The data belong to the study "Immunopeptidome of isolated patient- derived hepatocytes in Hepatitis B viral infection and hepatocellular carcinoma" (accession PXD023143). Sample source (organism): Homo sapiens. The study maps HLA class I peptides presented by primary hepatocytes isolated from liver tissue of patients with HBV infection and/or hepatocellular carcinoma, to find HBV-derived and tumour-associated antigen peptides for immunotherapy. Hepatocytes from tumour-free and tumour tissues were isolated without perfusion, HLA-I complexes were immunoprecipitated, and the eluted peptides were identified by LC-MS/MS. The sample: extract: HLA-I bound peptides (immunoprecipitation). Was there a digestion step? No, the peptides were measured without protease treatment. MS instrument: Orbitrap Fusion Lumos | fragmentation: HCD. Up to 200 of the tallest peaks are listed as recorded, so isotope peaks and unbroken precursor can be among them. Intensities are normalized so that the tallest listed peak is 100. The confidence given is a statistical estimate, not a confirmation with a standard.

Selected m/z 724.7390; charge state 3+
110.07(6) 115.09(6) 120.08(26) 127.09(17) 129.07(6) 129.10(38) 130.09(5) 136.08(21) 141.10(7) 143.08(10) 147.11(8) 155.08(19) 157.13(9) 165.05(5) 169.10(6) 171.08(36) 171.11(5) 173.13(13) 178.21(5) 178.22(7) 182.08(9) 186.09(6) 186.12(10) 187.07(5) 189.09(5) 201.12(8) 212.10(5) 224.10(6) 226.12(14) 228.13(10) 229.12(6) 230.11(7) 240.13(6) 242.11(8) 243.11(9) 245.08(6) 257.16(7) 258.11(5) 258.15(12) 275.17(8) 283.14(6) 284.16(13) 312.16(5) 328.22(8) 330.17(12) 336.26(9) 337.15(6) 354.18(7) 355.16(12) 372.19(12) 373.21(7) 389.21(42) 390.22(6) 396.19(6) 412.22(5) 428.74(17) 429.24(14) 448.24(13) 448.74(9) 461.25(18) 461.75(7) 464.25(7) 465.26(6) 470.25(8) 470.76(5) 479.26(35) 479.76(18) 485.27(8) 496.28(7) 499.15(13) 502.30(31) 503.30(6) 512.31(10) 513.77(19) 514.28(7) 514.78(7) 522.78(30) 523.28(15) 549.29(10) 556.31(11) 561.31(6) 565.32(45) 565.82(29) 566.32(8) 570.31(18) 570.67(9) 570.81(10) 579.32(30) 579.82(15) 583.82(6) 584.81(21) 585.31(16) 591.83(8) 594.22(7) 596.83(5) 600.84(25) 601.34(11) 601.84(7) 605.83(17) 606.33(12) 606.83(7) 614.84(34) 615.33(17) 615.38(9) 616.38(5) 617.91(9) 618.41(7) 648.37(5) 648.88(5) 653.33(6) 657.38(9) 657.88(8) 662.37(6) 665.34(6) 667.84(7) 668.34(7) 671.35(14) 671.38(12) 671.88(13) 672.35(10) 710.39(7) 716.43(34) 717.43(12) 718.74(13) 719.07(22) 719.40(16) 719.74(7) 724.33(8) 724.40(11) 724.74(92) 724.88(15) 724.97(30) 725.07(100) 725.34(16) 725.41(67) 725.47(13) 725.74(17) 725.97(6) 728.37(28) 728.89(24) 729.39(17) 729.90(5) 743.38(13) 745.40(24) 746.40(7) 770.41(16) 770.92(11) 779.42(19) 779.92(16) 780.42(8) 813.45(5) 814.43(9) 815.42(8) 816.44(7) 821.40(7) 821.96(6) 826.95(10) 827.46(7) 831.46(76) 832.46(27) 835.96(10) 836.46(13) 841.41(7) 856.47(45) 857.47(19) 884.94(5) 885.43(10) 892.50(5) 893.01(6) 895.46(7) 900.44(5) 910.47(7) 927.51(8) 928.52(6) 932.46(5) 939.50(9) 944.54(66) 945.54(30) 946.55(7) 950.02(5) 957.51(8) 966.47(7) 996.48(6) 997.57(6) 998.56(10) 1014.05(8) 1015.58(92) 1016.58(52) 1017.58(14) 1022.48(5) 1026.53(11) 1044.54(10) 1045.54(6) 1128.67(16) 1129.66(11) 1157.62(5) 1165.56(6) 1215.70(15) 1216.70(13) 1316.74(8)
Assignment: IGDRQTGKTSIAIDTIINQK
How sure: 0.99
Modifications: none; Formula: C92H162N28O32; Precursor mass error: +1.9 ppm; Intensity explained: 66%; Bonds covered: 15 of 19; Source protein: ATP synthase F(1) complex subunit alpha, mitochondrial (ATP5F1A, P25705); Protein positions: 211-230; Stretches of unproven order: I1-G2, D3-T6
Ions assigned:
y1-H2O	129.10
y1-NH3	130.09
y1	147.11
int TS-H2O	171.08
b2	171.11
int SI-CO	173.13
int GK	186.12
int TS	189.09
int SI	201.12
int QT-H2O	212.10
int IN	228.13
int ID	229.12
int QT	230.11
int NQ	243.11
y2-H2O	257.16
a3	258.15
y2	275.17
int IDT-H2O	312.16
int TII	328.22
int IDT	330.17
y3-NH3	372.19
int TSIA	373.21
y3	389.21
y3 13C	390.22
b8 2+	428.74
b8 2+ 13C	429.24
b9-H2O 2+	470.25
b9-H2O 2+ 13C	470.76
b9 2+	479.26
b9 2+ 13C	479.76
y4-NH3	485.27
y4	502.30
y4 13C	503.30
b10-H2O 2+	513.77
b10 2+	522.78
b10 2+ 13C	523.28
b11 2+	579.32
b11 2+ 13C	579.82
b12-H2O 2+	605.83
b12-H2O 2+ 13C	606.33
b12-H2O 2+ 13C2	606.83
b12 2+	614.84
b12 2+ 13C	615.33
y5	615.38
y5 13C	616.38
b6-H2O	653.33
b13-H2O 2+	662.37
b6	671.35
b13 2+	671.38
b13 2+ 13C	671.88
b6 13C	672.35
y6	716.43
y6 13C	717.43
precursor-H2O 3+	718.74
precursor-NH3 3+	719.07
precursor-NH3 3+ 13C	719.40
precursor-NH3 3+ 13C2	719.74
precursor 3+	724.74
precursor 3+ 13C	725.07
precursor 3+ 13C2	725.41
precursor 3+ 13C3	725.74
b7	728.37
b14 2+	728.89
b14 2+ 13C	729.39
b14 2+ 13C2	729.90
b15-H2O 2+	770.41
b15-H2O 2+ 13C	770.92
b15 2+	779.42
b15 2+ 13C	779.92
b15 2+ 13C2	780.42
y7-H2O	813.45
y7-NH3	814.43
b16-H2O 2+	826.95
b16-H2O 2+ 13C	827.46
y7	831.46
y7 13C	832.46
b16 2+	835.96
b16 2+ 13C	836.46
b8	856.47
b8 13C	857.47
b17 2+	892.50
b17 2+ 13C	893.01
y8-NH3	927.51
y8-NH3 13C	928.52
b9-H2O	939.50
y8	944.54
y8 13C	945.54
y8 13C2	946.55
b9	957.51
y9-H2O	997.57
y9-NH3	998.56
y9	1015.58
y9 13C	1016.58
y9 13C2	1017.58
b10-H2O	1026.53
b10	1044.54
b10 13C	1045.54
y10	1128.67
y10 13C	1129.66
b11	1157.62
y11	1215.70
y11 13C	1216.70
y12	1316.74